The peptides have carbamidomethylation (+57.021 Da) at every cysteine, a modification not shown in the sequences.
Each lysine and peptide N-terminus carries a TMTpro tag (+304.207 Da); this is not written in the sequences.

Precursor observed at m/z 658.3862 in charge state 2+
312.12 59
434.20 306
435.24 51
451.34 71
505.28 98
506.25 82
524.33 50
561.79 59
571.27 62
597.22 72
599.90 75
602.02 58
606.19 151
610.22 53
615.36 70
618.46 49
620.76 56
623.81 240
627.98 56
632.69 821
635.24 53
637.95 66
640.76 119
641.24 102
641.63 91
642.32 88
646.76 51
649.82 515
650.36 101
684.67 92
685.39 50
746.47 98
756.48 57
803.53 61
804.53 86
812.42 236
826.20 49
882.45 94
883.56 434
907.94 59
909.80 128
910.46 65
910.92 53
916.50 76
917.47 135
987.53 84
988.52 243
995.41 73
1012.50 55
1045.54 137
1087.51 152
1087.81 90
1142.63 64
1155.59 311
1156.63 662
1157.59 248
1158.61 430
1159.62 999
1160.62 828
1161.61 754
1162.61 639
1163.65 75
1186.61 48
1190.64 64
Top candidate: EAGALGLAGPR
Conf.: good, 90%
Modifications: only the fixed ones | Formula: C51[13C]7H99N15[15N]2O17 | Explained intensity: 13% | Backbone bonds with an ion: 6 of 10
Matched peaks: y3-NH3 at 312.12; b1 at 434.20; b1 iso1 at 435.24; b2 at 505.28; b4-H2O at 615.36; p-H2O++ at 649.82; b5 at 746.47; b6 at 803.53; y10 at 882.45; b7 at 916.50; b8 at 987.53

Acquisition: The biological source of the sample is Streptomyces formicae. The peptides come from proteins digested with trypsin. MS/MS on Orbitrap Eclipse, fragmentation by CID. Fragments were measured at unit resolution, so match them within 0.5 m/z.